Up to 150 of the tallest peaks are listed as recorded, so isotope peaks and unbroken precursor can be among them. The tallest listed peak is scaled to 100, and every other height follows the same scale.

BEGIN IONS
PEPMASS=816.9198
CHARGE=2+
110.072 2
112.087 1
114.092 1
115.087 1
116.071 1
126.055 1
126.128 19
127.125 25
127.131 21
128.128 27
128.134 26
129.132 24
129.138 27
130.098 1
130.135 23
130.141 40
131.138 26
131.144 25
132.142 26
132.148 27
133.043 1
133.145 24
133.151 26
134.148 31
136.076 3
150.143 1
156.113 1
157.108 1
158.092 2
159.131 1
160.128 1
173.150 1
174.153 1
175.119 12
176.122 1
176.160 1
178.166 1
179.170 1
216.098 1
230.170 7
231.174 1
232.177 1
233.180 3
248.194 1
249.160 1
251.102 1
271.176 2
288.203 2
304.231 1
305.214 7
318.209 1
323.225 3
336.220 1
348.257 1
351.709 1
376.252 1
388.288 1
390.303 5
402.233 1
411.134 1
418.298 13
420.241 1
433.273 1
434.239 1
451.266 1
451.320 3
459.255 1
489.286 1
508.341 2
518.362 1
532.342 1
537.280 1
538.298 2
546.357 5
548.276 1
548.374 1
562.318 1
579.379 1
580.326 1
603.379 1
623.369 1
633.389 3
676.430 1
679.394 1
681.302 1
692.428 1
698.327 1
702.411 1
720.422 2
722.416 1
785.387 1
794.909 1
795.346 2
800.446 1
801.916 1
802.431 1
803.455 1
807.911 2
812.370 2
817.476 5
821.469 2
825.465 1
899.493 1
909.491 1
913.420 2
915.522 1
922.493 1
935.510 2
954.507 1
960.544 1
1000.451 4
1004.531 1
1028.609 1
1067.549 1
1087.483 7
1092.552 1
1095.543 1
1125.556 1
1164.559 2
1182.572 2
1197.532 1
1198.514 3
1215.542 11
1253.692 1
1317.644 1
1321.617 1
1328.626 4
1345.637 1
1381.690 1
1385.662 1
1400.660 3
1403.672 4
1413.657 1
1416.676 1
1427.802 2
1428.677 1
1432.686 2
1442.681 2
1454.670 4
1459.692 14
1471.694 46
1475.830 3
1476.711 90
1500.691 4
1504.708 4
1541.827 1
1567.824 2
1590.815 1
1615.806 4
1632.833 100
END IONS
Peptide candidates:
  [TMTpro]-LQSSTNC[Carbamidomethyl]SYLR - 99%
PTMs: a TMTpro tag on the N-terminus and carbamidomethylation on C7
Molecular formula: C62[13C]7H114N18[15N]2O23S
Theoretical neutral mass: 1631.8262 Da
Error: -0.7 ppm
Intensity explained: 71%
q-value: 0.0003
Protein match: Actin-binding LIM protein 2 (ABLIM2, A0A9F2R7L3)
Protein positions: 532-542
Protein's organism: Python bivittatus
Marked peaks: 112.087 is imm. R-NH3, 126.128 is tag reporter, 127.125 is tag reporter, 127.131 is tag reporter, 128.128 is tag reporter, 128.134 is tag reporter, 129.132 is tag reporter, 129.138 is tag reporter, 130.135 is tag reporter, 130.141 is tag reporter, 131.138 is tag reporter, 131.144 is tag reporter, 132.142 is tag reporter, 132.148 is tag reporter, 133.043 is imm. C(cam), 133.145 is tag reporter, 133.151 is tag reporter, 134.148 is tag reporter, 136.076 is imm. Y, 157.108 is y1-H2O, 158.092 is y1-NH3, 175.119 is y1, 176.122 is y1 13C, 271.176 is y2-NH3, 288.203 is y2, 305.214 is cleaved tag, 390.303 is a1, 411.134 is int C[Carbamidomethyl]SY, 418.298 is b1, 434.239 is y3-NH3, 451.266 is y3, 518.362 is a2, 538.298 is y4, 546.357 is b2, 633.389 is b3, 681.302 is y5-NH3, 692.428 is a4, 698.327 is y5, 702.411 is b4-H2O, 720.422 is b4, 795.346 is y6-NH3, 803.455 is b5-H2O, 807.911 is prec-H2O 2+, 812.370 is y6, 821.469 is b5, 913.420 is y7, 935.510 is b6, 1000.451 is y8, 1067.549 is a7, 1087.483 is y9, 1095.543 is b7, 1164.559 is b8-H2O, 1182.572 is b8, 1197.532 is y10-H2O, 1198.514 is y10-NH3, 1215.542 is y10, 1317.644 is a9, 1345.637 is b9, 1632.833 is prec

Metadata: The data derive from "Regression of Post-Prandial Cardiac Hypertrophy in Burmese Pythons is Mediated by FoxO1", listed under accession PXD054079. The biological source of the sample is Python bivittatus. Sample conditions: material: heart ventricle tissue; mixed: pooled feeding timepoints (TMT multiplex). Protease: trypsin. Acquisition was done on Q Exactive HF-X. Fragment m/z values are singly charged equivalents where a charge could be assigned, and as recorded otherwise.